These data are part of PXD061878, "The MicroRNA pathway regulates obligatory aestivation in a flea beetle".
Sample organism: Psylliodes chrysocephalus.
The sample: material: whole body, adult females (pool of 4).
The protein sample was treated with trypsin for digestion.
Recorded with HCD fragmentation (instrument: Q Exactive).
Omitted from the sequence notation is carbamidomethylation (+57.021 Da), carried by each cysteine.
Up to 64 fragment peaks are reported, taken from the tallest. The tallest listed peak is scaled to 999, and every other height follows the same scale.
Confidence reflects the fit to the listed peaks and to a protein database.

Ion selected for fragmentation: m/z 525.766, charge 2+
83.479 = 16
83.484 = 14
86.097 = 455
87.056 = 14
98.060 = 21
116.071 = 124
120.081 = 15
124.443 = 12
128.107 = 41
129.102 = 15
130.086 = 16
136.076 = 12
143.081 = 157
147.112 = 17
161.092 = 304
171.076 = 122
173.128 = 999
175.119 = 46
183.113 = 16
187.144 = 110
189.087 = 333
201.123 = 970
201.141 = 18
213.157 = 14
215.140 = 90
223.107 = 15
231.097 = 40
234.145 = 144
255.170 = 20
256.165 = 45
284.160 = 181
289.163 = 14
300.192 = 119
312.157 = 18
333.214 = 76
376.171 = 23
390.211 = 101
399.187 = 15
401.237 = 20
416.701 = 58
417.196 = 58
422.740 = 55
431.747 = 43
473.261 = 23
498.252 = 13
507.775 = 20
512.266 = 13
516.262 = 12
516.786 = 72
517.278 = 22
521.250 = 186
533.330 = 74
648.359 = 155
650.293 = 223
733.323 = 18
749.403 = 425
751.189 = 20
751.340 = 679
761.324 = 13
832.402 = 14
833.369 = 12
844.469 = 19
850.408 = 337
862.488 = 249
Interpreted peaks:
y(1) +R 175.119
y(2) +N 289.163
y(3) +T 390.211
y(4) +M 521.250
y(5) +E 650.293
y(6) +T 751.340
y(6)(2+) 376.171
y(7) +V 850.408
b(2) +SL 201.123
b(3) +V 300.192
b(4) +T 401.237
y(6)-H2O 733.323
y(7)-H2O 832.402
y(7)-H2O(2+) 416.701
y(7)-NH3(2+) 417.196
b(2)-H2O 183.113
a(2) 173.128
int. LV 213.157
int. TE 231.097
Imm-L/I 86.097
Imm-N 87.056
First choice: SLVTEMTNR, 99%
Chemical formula: C42H75N13O16S | Monoisotopic mass: 1049.5175 Da | Backbone bonds with an ion: 7 of 8 | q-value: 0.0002 | Protein: Sarcosine dehydrogenase (PSYICH_LOCUS4877, A0A9P0GBV2) | Protein's organism: Psylliodes chrysocephalus | Precursor neutral mass: 1049.517 Da | Residues whose order the peaks leave open: S1-L2
Further peaks fit a co-eluting peptide: STLTDSLVSK (2+, m/z 525.79): y(1) 147.112, b(2) 189.087, y(2) 234.145, y(3) 333.214, y(5) 533.330, y(6) 648.359, y(7) 749.403, y(8) 862.488